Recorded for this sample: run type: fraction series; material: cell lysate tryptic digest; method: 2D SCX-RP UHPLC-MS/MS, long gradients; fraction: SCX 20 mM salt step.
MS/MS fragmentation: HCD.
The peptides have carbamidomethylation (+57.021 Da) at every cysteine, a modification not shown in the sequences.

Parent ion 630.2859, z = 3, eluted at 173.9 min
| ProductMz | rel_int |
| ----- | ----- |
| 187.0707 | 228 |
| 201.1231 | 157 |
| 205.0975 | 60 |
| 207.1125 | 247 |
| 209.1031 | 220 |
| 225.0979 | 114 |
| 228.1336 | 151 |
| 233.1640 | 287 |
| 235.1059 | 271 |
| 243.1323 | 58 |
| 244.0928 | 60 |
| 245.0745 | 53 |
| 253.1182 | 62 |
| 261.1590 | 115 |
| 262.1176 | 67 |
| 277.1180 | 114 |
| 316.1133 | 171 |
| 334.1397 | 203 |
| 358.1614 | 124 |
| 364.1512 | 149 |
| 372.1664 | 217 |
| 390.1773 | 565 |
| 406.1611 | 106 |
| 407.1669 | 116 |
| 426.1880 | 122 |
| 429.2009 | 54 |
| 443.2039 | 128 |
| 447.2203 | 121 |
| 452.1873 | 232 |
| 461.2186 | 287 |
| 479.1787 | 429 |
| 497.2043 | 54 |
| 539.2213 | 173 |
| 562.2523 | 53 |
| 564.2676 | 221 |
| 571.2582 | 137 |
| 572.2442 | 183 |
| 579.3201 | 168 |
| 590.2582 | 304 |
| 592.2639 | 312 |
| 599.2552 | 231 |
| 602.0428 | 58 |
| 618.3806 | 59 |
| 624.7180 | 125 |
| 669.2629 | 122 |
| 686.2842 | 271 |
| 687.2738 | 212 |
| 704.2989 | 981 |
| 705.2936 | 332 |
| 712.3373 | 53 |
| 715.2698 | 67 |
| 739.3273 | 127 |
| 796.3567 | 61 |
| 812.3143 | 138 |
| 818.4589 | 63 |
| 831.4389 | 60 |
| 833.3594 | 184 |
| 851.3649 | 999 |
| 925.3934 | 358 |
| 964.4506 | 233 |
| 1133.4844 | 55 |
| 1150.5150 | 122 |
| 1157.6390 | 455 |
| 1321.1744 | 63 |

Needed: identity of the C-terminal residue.
That is phenylalanine (F).

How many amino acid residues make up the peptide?
Length: 16 residues.

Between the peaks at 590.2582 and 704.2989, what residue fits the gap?
A difference of 114.0407 is observed; it matches asparagine (N), residue mass 114.0429.

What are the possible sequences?
#1 YAEDIFGELFNEAHSF - 0.99

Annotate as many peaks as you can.
  187.0707 GE internal
  205.0975 FG internal
  207.1125 a2
  209.1031 AH internal
  225.0979 HS internal
  233.1640 IF-CO internal
  235.1059 b2
  243.1323 EL internal
  244.0928 NE internal
  245.0745 ED internal
  253.1182 y2
  261.1590 IF internal
  262.1176 FN internal
  316.1133 AED internal
  334.1397 FGE internal
  358.1614 EDI internal
  364.1512 b3
  372.1664 y3-H2O
  390.1773 y3
  426.1880 y7++
  429.2009 AEDI internal
  443.2039 y4-H2O
  447.2203 IFGE internal
  452.1873 NEAH internal
  461.2186 y4
  479.1787 b4
  564.2676 a5
  572.2442 y5-H2O
  590.2582 y5
  592.2639 b5
  686.2842 y6-H2O
  687.2738 y6-NH3
  704.2989 y6
  739.3273 b6
  796.3567 b7
  833.3594 y7-H2O
  851.3649 y7
  925.3934 b8
  964.4506 y8
  1133.4844 y10-NH3
  1150.5150 y10